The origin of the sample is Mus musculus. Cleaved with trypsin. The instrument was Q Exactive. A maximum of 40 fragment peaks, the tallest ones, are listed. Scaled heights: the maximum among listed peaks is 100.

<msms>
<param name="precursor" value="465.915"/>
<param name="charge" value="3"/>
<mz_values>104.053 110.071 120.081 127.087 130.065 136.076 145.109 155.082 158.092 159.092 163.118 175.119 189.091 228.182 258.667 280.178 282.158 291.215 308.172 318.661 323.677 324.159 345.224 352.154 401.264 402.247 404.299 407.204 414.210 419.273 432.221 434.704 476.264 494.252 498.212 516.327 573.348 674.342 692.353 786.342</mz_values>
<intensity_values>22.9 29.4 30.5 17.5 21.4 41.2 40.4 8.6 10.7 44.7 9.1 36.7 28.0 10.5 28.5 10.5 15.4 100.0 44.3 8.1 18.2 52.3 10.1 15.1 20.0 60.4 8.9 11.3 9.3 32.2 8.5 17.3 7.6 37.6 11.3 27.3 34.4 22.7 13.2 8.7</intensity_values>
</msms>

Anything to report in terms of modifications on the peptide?
Yes. Modification list: an iTRAQ 4-plex tag on the N-terminus and an iTRAQ 4-plex tag on K9.

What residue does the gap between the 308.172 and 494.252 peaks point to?
Spacing 186.080 -> tryptophan (W), residue mass 186.079.

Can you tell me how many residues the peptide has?
9 residues long.

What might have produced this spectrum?
[iTRAQ4plex]-YWPTMGPQK[iTRAQ4plex], 0.99

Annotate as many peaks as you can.
291.215 [y1 +K[iTRAQ4plex]], 419.273 [y2 +Q], 516.327 [y3 +P], 258.667 [y3^2+], 573.348 [y4 +G], 308.172 [b1 +[iTRAQ4plex]-Y], 494.252 [b2 +W], 692.353 [b4 +PT], 401.264 [y2-H2O], 402.247 [y2-NH3], 674.342 [b4-H2O], 280.178 [a1], 127.087 [internal GP-CO], 155.082 [internal GP], 104.053 [M immonium], 136.076 [Y immonium], 159.092 [W immonium], 145.109 [tag ion]

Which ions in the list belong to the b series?
b1, b2 and b4.

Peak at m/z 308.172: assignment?
The identity of the m/z 308.172 peak is b1: the first residue (Y), charge 1+.

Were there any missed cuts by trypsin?
It has none.

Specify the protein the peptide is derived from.
Beta-galactosidase (Glb1, P23780), residues 593 to 601.